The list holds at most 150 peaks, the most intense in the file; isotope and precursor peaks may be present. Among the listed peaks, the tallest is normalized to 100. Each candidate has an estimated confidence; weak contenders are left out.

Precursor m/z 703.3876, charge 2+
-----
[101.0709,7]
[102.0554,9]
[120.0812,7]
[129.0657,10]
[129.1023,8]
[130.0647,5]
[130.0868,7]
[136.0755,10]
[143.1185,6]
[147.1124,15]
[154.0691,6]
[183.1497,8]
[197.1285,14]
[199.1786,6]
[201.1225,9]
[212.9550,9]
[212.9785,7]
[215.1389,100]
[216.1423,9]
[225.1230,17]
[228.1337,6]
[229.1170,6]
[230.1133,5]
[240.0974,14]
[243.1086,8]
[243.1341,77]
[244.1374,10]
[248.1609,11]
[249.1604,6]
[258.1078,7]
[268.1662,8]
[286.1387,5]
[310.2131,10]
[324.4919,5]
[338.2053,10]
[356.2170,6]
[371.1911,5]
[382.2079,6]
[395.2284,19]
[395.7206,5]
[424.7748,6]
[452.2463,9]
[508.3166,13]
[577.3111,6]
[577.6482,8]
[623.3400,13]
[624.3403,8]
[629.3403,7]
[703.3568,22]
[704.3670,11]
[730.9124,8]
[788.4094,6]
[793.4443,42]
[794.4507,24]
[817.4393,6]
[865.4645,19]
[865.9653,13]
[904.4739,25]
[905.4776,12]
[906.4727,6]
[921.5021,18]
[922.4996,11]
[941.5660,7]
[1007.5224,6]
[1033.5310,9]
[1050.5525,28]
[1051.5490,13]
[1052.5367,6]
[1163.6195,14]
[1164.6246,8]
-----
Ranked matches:
  EIIEQGIDLFTK (probable, 90%)
Molecular formula: C64H104N14O21 | Explained intensity: 68% | Cleavages seen: 9 of 11 | Residues the ladder does not order: E1-I2, G6-I7
Identified fragments: {"101.0709": "Q immonium", "102.0554": "a1", "120.0812": "F immonium", "129.1023": "y1-H2O", "130.0868": "y1-NH3", "147.1124": "y1", "201.1225": "internal ID-CO", "215.1389": "a2", "216.1423": "a2+i", "225.1230": "b2-H2O", "229.1170": "internal ID", "230.1133": "internal EQ-CO", "240.0974": "internal EQ-H2O", "243.1341": "b2", "244.1374": "b2+i", "248.1609": "y2", "258.1078": "internal EQ", "286.1387": "internal GID", "338.2053": "b3-H2O", "356.2170": "b3", "371.1911": "internal IEQ", "395.2284": "y3", "452.2463": "y8-H2O²⁺", "508.3166": "y4", "623.3400": "y5", "624.3403": "y5+i", "793.4443": "y7", "794.4507": "y7+i", "904.4739": "y8-NH3", "905.4776": "y8-NH3+i", "921.5021": "y8", "922.4996": "y8+i", "1050.5525": "y9", "1051.5490": "y9+i", "1163.6195": "y10", "1164.6246": "y10+i"}

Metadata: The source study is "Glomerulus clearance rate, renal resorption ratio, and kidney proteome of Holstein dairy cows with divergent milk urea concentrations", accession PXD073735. Material from Bos taurus was analysed. Experimental condition: strain: German Holstein; material: kidney cortex and medulla; medium: total mixed ration, 15% crude protein. The protease here was trypsin. The instrument in this experiment was Q Exactive HF.